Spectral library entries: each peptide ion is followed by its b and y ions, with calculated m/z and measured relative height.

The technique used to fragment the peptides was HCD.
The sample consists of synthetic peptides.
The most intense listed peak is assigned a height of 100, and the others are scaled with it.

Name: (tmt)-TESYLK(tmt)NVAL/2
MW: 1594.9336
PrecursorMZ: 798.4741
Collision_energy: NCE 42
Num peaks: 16
132.102 2 y1
203.139 2 y2
331.218 43 b1
460.260 59 b2
547.292 66 b3
568.847 2 y8++
590.853 51 b6++
647.874 100 b7++
697.408 26 b8++
710.356 72 b4
732.927 12 b9++
773.508 23 y5
823.440 44 b5
886.592 9 y6
1049.656 4 y7
1265.730 4 y9

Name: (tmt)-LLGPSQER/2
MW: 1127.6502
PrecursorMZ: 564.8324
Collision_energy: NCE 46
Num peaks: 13
175.119 100 y1
304.162 6 y2
343.254 58 b1
432.220 4 y3
456.338 31 b2
513.360 65 b3
519.252 3 y4
610.413 1 b4
616.305 8 y5
673.326 18 y6
697.445 10 b5
786.410 16 y7
825.503 2 b6

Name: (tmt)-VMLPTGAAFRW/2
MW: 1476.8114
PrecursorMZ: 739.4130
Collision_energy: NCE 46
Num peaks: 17
205.097 4 y1
329.239 97 b1
361.198 7 y2
460.279 100 b2
508.267 4 y3
573.363 79 b3
579.304 4 y4
650.341 2 y5
707.362 7 y6
771.464 5 b5
808.410 5 y7
828.485 20 b6
899.522 11 b7
905.463 19 y8
970.559 4 b8
1018.547 5 y9
1149.587 8 y10

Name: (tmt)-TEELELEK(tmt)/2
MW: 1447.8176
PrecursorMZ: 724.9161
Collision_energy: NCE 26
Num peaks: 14
331.218 39 b1
376.276 100 y1
460.260 58 b2
505.318 50 y2
589.303 78 b3
618.402 71 y3
702.387 61 b4
747.445 57 y4
831.430 90 b5
860.529 67 y5
944.514 46 b6
989.572 56 y6
1073.556 82 b7
1118.614 53 y7